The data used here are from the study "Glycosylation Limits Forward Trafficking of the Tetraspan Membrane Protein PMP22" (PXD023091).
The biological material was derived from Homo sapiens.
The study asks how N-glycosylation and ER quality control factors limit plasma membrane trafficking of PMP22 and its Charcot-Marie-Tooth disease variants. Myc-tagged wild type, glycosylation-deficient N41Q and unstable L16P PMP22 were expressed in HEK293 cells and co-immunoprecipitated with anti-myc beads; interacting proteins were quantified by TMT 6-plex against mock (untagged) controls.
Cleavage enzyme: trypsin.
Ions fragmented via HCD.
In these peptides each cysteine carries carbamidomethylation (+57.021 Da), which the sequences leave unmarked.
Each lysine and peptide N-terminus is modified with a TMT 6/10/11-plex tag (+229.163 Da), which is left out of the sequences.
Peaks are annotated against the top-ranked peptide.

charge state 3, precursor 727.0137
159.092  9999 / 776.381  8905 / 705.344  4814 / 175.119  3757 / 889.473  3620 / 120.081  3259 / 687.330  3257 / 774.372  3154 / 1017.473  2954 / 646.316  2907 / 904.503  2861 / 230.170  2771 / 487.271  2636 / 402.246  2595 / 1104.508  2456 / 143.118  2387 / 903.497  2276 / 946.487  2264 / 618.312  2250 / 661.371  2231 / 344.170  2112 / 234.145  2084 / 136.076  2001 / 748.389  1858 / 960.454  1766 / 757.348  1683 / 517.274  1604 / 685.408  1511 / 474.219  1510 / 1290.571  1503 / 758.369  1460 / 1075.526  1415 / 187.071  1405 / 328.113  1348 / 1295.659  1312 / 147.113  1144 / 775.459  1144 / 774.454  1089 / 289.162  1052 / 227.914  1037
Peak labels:
m/z 159.092: imm. W
m/z 776.381: b5
m/z 705.344: b4
m/z 175.119: y1
m/z 889.473: b6
m/z 687.330: b4-18
m/z 774.372: y6
m/z 1017.473: y8
m/z 646.316: y5
m/z 230.170: tag ion
m/z 487.271: b2
m/z 402.246: y3
m/z 1104.508: y9
m/z 946.487: b7
m/z 618.312: b3
m/z 748.389: a5
m/z 960.454: y7
m/z 757.348: y6-17
m/z 517.274: y4
m/z 1290.571: y11
m/z 758.369: b5-18
m/z 1075.526: b8
m/z 187.071: internal-GE
m/z 289.162: y2
Suggested sequence: EQMSALGESGWQEDINR - 0.99
Mods: only the fixed ones
Elemental formula: C88[13C]4H144N25[15N]O33S
Calculated mass: 2178.0214 Da
Intensity explained: 71%
Bonds covered: 15 of 16
Source protein: Midasin (MDN1, Q9NU22)
Residues: 2831-2847
Organism: Homo sapiens
Observed mass: 2178.019 Da